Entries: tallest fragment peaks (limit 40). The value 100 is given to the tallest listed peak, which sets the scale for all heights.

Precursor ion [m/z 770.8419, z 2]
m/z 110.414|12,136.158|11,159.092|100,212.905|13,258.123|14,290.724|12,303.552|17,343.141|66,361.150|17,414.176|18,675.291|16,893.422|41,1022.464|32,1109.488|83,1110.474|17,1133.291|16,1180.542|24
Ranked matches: {"SSWASEDEASTAATK": "90%"}
Modifications: none
Share of listed intensity explained: 81%
Backbone bonds with an ion: 4 of 14
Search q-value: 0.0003
Source protein: Huntingtin (HTT, E1B8E7)
Species: Bos taurus
Observed mass: 1539.669 Da
Order taken from the database: S1-W3, D7-K15
Ion assignments:
m/z 110.414|12 ?,136.158|11 ?,159.092|100 imm(W),212.905|13 ?,258.123|14 int(WA),290.724|12 ?,303.552|17 ?,343.141|66 b3-H2O,361.150|17 b3,414.176|18 b4-H2O,675.291|16 y13-NH3^2,893.422|41 y9,1022.464|32 y10,1109.488|83 y11,1110.474|17 ?,1133.291|16 ?,1180.542|24 y12

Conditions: Species: Bos taurus. The sample: strain: German Holstein; material: kidney cortex and medulla; medium: total mixed ration, 15% crude protein. The peptides result from digestion with trypsin. MS instrument: Q Exactive HF.